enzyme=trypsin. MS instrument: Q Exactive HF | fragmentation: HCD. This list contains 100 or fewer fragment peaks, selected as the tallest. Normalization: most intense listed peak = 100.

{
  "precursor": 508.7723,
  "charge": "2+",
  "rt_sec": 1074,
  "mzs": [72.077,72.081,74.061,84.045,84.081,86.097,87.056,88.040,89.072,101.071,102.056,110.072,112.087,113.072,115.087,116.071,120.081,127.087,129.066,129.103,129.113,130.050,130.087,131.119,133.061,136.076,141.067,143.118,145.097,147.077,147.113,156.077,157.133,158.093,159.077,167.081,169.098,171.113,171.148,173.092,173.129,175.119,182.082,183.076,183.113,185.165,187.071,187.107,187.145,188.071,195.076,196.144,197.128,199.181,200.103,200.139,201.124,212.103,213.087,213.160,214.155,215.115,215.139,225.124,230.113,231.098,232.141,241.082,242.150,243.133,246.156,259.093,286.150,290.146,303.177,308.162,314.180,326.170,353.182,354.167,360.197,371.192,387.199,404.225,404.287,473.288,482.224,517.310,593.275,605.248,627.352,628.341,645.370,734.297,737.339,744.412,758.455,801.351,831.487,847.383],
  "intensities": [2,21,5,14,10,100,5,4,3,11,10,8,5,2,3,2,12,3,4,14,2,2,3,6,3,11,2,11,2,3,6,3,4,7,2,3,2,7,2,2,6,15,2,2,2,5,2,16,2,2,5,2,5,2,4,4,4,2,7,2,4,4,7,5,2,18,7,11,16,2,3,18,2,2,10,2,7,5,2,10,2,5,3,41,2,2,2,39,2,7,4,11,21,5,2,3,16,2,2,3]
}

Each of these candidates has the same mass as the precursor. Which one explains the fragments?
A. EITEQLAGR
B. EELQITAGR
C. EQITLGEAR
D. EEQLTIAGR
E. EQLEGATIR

B, EELQITAGR. Looking at matched b and y ions, we get 4 for A, 8 for B, 3 for C, 6 for D and 3 for E.

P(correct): 99%
Interpreted peaks: {"y1": 175.119, "y2": 232.141, "y3": 303.177, "y4": 404.225, "y5": 517.310, "y6": 645.370, "y7": 758.455, "b2": 259.093, "y1-NH3": 158.093, "y2-NH3": 215.115, "y3-NH3": 286.150, "y4-NH3": 387.199, "y6-H2O": 627.352, "y6-NH3": 628.341, "y6-H2O^2": 314.180, "b2-H2O": 241.082, "b3-H2O": 354.167, "b4-H2O": 482.224, "a1": 102.056, "a2": 231.098, "internal AG": 129.066, "internal TA-CO": 145.097, "internal TA": 173.092, "internal IT-CO": 187.145, "internal IT-H2O": 197.128, "internal TAG-H2O": 212.103, "internal LQ-CO": 214.155, "internal IT": 215.139, "internal EL-H2O": 225.124, "internal TAG": 230.113, "internal LQ": 242.150, "internal EL": 243.133, "internal ELQ-H2O": 353.182, "internal ELQ": 371.192, "imm. T": 74.061, "imm. E-H2O": 84.045, "imm. L/I": 86.097, "imm. Q": 101.071, "imm. R-NH3": 112.087, "imm. R": 129.113}